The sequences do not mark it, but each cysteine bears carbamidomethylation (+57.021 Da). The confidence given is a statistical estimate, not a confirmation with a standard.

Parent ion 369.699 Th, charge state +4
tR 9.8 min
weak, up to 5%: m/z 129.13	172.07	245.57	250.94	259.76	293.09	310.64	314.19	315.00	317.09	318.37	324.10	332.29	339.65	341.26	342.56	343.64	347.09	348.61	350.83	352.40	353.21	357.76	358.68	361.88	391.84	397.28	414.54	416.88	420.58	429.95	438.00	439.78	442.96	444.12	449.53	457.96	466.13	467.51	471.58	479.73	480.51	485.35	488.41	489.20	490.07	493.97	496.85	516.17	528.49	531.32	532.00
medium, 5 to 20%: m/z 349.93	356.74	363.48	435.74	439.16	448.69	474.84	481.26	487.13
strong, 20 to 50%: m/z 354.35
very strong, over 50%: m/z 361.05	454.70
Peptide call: NGDKIAHLHSANAK
Assignment confidence: secure, 99%
Modified residues: none
Formula: C62H102N22O20
Monoisotopic mass: 1474.7641 Da
Cleavages seen: 2 of 13
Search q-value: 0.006
From protein: Uncharacterized protein (NWMN_0774, A0A0H3K7P7)
Position in protein: 79-92
Taxon: Staphylococcus aureus
Neutral mass: 1474.767 Da
Fragment ions: 332.29 = y3 | 448.69 = y13-H2O+++ | 454.70 = y13+++

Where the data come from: The sample under study is from Staphylococcus aureus subsp. aureus str. Newman. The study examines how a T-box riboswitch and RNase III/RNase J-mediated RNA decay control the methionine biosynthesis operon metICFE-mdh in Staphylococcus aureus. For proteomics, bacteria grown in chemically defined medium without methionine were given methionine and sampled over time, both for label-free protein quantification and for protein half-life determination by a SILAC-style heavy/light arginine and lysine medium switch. Sample conditions: strain: Newman; material: cells; medium: chemically defined medium without methionine; treatment: methionine addition after methionine deprivation; dose: 10 mM methionine; time: 240 min after methionine addition; method: Orbitrap Elite, label-free. Proteins were proteolysed with trypsin. The technique used to fragment the peptides was CID. Fragment tolerance: 0.5 m/z.